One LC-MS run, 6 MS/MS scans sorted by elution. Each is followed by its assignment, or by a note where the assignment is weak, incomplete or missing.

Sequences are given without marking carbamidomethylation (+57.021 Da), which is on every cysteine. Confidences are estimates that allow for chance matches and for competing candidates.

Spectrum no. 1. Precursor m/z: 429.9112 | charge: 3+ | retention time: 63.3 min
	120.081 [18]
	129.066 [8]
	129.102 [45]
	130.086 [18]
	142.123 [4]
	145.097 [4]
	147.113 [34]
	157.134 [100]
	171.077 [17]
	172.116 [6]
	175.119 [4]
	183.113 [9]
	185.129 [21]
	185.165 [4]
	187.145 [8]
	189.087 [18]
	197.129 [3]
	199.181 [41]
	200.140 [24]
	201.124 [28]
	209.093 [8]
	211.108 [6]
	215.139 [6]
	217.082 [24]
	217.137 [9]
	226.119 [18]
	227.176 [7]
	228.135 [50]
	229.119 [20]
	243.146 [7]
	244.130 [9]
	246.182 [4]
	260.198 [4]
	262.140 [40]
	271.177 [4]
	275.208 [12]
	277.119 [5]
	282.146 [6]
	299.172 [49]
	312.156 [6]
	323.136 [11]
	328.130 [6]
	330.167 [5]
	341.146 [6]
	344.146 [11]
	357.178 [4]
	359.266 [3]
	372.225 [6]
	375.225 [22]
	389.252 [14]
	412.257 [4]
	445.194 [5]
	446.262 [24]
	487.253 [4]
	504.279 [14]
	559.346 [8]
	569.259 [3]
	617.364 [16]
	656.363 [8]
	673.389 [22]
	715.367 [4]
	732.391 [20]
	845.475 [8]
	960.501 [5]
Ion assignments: y1+ +K (147.11), y2+ +K (275.21), y3+ +N (389.25), y4+ +N[Deamidated] (504.28), y5+ +L (617.36), y6+ +D (732.39), y7+ +L (845.48), y8+ +D (960.50), b2+ +II (227.18), y1-H2O+ (129.10), y1-NH3+ (130.09), y3-NH3+ (372.23), y4-NH3+ (487.25), y4-NH3++ (244.13), y6-NH3+ (715.37), a2+ (199.18), internal ITD-H2O (312.16), internal ITD (330.17), internal DLD (344.15), internal TDLD (445.19)
Best candidate: IITDLDLN[Deamidated]NKK
Probability correct: 50%
Also possible: LITDLDLN[Deamidated]NKK - 50%

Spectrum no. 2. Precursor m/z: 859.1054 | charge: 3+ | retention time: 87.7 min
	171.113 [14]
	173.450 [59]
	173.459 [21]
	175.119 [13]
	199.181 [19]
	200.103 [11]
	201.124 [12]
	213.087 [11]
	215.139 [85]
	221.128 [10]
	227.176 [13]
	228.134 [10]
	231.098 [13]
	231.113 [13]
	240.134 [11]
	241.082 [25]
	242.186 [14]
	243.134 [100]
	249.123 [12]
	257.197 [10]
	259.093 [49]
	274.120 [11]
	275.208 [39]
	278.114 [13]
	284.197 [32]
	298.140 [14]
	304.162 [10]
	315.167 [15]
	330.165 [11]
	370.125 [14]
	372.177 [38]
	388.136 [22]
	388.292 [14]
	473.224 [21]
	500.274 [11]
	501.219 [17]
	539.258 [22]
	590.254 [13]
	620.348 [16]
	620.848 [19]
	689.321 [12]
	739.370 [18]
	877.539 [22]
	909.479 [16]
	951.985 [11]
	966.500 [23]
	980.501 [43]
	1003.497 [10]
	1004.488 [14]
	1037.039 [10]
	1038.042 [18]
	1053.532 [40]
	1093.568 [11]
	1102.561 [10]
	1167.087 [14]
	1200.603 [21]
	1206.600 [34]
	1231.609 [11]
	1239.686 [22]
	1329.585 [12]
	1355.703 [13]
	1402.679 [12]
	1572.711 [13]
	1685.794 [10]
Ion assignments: y2+ +KK (275.21), y3+ +I (388.29), y10+ (1239.69), y10++ (620.35), y16++ (951.99), y17++ +G (980.50), y18++ +L (1037.04), b2+ +IE (243.13), b3+ +E (372.18), b4+ +E (501.22), y2-H2O+ (257.20), a2+ (215.14), a4+ (473.22), internal GSVA (315.17), internal EEE-H2O (370.13), internal EEE (388.14), y10++ 13C (620.85)
Best candidate: IEEELGSVAQYN[Deamidated]GRDVFYNIKK selected as M+2
Probability correct: 80%

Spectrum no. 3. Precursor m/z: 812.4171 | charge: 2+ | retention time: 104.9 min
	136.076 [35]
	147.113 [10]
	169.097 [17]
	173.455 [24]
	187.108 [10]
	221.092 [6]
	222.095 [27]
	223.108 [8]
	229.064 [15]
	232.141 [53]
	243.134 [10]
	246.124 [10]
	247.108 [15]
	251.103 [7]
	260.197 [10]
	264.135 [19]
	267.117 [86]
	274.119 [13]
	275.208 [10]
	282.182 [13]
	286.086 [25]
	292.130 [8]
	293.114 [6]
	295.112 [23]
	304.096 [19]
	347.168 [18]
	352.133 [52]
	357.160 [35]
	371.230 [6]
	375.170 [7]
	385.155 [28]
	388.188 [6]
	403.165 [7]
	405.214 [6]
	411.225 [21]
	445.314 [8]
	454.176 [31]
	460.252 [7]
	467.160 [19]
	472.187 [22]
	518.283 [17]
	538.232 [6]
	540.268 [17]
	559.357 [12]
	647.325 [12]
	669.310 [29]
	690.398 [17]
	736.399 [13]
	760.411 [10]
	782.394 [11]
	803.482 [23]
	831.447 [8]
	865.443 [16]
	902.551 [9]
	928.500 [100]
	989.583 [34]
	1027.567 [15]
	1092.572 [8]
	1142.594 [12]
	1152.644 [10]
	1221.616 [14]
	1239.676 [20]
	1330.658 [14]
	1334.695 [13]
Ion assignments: y1+ +K (147.11), y2+ +K (275.21), y4+ +GL (445.31), y5+ +N (559.36), y6+ +M (690.40), y7+ +L (803.48), y8+ +V (902.55), y9+ +S (989.58), y10+ +Y (1152.64), y11+ +S (1239.68), b2+ +MN[Ammonia-loss] (229.06), b3+ +G (286.09), b4+ +V (385.16), b5+ +S (472.19), b5-H2O+ (454.18), a4+ (357.16), imm(Y) (136.08)
Best candidate: MN[Ammonia-loss]GVSYSVLMNGLKK
Probability correct: 70%

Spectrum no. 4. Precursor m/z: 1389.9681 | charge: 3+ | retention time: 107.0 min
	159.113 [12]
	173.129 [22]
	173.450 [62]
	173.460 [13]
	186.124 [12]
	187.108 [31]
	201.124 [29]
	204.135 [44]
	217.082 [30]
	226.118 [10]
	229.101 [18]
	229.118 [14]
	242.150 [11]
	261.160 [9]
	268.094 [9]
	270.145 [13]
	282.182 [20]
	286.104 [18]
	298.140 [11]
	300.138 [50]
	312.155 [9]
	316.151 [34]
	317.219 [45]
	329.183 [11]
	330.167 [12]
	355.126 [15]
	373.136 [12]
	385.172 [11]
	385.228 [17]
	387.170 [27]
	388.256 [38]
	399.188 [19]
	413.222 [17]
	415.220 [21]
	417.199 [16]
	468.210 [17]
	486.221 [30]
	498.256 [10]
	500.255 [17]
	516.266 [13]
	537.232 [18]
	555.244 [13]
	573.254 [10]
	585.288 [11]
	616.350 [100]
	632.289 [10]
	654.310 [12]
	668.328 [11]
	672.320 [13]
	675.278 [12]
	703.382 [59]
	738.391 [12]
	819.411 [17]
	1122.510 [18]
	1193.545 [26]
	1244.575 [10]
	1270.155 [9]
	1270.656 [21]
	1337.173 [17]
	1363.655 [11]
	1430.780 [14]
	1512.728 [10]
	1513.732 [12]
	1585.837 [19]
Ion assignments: y2+ +GK (204.14), y3+ +I (317.22), y3++ (159.11), y4+ +A (388.26), y6+ +PM (616.35), y7+ +S (703.38), y10+ +CCV (1122.51), y11+ +A (1193.55), y13+ +GI (1363.66), b2+ +VS (187.11), b4+ +ID (415.22), b5+ +T (516.27), y2-H2O+ (186.12), b3-H2O+ (282.18), b5-H2O+ (498.26), b6-H2O+ (585.29), b7-H2O+ (672.32), internal GIA (242.15), internal SID-H2O (298.14), internal PMA (300.14), internal IDT-H2O (312.16), internal SID (316.15), internal SLQ (329.18), internal IDT (330.17), internal SPMA (387.17), internal PMAI (413.22), internal SIDT (417.20)
Best candidate: VSIDTSSLQYENDDIMRPQFGEDYGIACCVSPMAIGK selected as M+1
Probability correct: 30%
Also possible: VSIDTSSLQYEN[Deamidated]DDIMRPQFGEDYGIACCVSPMAIGK - 10%

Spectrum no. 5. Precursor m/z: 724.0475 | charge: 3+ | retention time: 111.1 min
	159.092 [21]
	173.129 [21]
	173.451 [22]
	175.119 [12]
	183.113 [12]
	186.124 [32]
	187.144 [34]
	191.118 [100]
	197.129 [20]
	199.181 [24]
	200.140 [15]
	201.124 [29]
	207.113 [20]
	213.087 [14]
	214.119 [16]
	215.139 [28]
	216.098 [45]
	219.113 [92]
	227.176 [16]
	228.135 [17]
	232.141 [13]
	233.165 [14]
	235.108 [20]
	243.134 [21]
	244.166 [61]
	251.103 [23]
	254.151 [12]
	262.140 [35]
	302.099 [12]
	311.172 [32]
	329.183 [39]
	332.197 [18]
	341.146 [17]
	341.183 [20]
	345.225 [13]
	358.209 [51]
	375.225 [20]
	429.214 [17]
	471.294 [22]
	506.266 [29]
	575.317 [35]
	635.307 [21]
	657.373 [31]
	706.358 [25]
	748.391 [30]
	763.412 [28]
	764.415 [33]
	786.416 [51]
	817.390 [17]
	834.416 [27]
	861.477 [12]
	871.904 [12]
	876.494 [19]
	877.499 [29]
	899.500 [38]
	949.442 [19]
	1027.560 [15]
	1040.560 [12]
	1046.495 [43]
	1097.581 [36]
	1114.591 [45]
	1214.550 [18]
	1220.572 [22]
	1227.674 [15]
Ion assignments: y1+ +R (175.12), y2+ +G (232.14), y3+ +I (345.23), y5+ +TE (575.32), y6+ +M (706.36), y7+ +Q (834.42), y8+ +D (949.44), y9+ +P (1046.50), y7-NH3+ (817.39), y11-H2O+ (1214.55)
Best candidate: LGLNVLLVN[Deamidated]GEPDQMTEIGR selected as M+1
Probability correct: 70%
Also possible: LGLN[Deamidated]VLLVNGEPDQMTEIGR selected as M+1 - 20%
Species: Fusobacterium nucleatum

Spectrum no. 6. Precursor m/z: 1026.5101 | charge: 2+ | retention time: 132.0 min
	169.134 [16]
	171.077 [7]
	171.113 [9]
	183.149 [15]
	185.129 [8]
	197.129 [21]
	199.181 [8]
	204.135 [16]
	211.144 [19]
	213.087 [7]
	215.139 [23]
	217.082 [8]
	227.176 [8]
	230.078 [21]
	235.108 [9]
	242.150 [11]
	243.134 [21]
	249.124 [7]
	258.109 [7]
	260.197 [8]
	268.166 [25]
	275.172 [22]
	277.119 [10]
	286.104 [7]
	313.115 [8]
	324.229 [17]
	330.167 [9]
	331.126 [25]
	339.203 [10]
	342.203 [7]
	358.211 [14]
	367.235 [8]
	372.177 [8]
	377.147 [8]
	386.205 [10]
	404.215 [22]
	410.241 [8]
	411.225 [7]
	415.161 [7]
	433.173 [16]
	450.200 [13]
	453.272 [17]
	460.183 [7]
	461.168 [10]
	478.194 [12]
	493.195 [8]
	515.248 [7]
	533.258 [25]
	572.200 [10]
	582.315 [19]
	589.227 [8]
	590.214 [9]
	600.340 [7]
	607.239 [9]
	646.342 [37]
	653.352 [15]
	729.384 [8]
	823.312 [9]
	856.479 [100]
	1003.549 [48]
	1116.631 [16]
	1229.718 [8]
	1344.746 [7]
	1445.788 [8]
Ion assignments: y2+ +GK (204.14), y3+ +A (275.17), y4+ +E (404.22), y5+ +E (533.26), y6+ +L (646.34), y8+ +PI (856.48), y9+ +F (1003.55), y10+ +L (1116.63), y11+ +L (1229.72), y12+ +D (1344.75), y13+ +T (1445.79), b2+ +TN[Deamidated] (217.08), b3+ +N (331.13), b4+ +F (478.19), b5+ +E (607.24), b7+ +TD (823.31), y4-H2O+ (386.21), y5-H2O+ (515.25), b3-H2O+ (313.12), b4-H2O+ (460.18), b4-NH3+ (461.17), b5-H2O+ (589.23), b5-NH3+ (590.21), a4+ (450.20), internal PI-CO (183.15), internal LL-CO (199.18), internal PI (211.14), internal LE-CO (215.14), internal LL (227.18), internal N[Deamidated]N (230.08), internal LE (243.13), internal FE-CO (249.12), internal EAG (258.11), internal FE (277.12), internal PIL (324.23), internal TDL (330.17), internal DLL (342.20), internal LFP (358.21), internal LEE (372.18), internal N[Deamidated]NF (377.15), internal PILE (453.27), internal FETD (493.20), internal PILEE (582.32), internal PILEEA (653.35)
Best candidate: TN[Deamidated]NFETDLLFPILEEAGK
Probability correct: 95%
Molecular formula: C93H142N20O32
Monoisotopic mass: 2051.0099 Da
Explained intensity: 77%
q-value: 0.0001
Species: Fusobacterium nucleatum

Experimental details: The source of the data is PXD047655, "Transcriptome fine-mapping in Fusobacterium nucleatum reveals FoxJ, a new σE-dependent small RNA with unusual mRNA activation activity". This one is from Fusobacterium nucleatum subsp. nucleatum ATCC 23726. Proteins were proteolysed with trypsin. Instrument: Orbitrap Fusion; fragmentation: HCD.